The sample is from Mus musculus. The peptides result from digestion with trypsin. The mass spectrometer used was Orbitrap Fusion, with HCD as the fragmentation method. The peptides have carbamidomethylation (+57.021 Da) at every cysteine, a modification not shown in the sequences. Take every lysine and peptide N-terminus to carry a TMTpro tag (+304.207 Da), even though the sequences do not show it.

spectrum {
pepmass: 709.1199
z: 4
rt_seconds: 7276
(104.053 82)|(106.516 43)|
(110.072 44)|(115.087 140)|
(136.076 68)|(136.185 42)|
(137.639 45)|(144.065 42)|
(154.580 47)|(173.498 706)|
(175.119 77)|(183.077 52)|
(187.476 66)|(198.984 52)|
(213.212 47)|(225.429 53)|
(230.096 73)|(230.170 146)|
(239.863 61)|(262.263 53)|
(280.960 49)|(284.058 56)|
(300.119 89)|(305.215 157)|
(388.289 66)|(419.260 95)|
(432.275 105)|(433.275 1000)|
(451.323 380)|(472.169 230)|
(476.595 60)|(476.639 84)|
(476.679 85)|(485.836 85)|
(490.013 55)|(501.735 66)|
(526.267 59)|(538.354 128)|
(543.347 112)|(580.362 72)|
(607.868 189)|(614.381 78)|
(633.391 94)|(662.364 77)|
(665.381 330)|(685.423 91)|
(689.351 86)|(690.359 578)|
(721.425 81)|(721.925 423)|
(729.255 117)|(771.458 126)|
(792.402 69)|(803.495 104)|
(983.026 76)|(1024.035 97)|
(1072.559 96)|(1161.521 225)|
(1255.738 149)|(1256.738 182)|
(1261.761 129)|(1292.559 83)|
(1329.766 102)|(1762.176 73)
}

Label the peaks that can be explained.
104.053 = immonium M; 300.119 = int(PSD); 305.215 = tag ion; 433.275 = b1; 451.323 = y1; 472.169 = int(PSDGD); 485.836 = y3++; 538.354 = y2; 543.347 = y4++; 607.868 = y5++; 662.364 = a3; 665.381 = y6++; 690.359 = b3; 721.925 = y7++; 771.458 = y8++; 1024.035 = y13++; 1072.559 = y14++; 1161.521 = b8; 1292.559 = b9; 1329.766 = y6

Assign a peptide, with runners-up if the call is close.
QPCPSDGDMVIDEDKSK [0.99]

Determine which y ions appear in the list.
y1, y2, y3, y4, y5, y6, y7, y8, y13 and y14.

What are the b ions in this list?
b1, b3, b8 and b9.

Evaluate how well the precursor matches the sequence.
Compared with the calculated m/z (709.1187), the error amounts to +1.7 ppm.

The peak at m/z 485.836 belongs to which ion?
You are looking at y3++ at m/z 485.836, which corresponds to the last 3 residues (KSK), charge 2+.